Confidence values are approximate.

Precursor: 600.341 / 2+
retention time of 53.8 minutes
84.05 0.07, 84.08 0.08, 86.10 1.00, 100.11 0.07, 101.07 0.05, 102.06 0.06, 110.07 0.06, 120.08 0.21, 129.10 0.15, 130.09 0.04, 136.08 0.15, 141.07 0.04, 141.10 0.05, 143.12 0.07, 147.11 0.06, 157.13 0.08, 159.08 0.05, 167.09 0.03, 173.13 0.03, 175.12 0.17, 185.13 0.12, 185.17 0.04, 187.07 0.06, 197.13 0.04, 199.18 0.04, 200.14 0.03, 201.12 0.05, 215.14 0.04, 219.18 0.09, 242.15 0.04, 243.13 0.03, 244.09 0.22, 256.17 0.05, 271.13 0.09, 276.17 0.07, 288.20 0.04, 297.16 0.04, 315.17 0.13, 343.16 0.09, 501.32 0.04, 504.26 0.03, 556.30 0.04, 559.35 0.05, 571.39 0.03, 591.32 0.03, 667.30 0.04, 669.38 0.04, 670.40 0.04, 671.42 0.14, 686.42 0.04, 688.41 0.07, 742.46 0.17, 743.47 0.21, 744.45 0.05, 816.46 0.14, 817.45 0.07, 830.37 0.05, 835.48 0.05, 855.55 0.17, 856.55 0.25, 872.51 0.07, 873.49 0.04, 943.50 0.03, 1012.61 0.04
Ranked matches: {"[+27.9949]-ELLQESALIR": "70%"}
Matched peaks: 84.05 Imm-E-H2O; 86.10 Imm-L/I; 101.07 Imm-Q; 102.06 Imm-E; 175.12 y1; 243.13 a2; 271.13 b2; 288.20 y2; 559.35 y5; 591.32 p-H2O²⁺; 670.40 y6-H2O; 688.41 y6; 816.46 y7

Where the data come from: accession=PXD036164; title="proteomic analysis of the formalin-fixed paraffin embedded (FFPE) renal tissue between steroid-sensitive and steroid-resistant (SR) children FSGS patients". The sample analysed here came from Homo sapiens. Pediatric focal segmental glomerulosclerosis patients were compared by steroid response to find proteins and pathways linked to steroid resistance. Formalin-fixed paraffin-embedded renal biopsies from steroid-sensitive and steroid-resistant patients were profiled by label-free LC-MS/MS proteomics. Conditions of this sample: material: kidney biopsy, formalin-fixed paraffin-embedded; clinical group: focal segmental glomerulosclerosis (children). The enzyme used for digestion was trypsin. MS2 spectra: HCD, acquired on Q Exactive HF.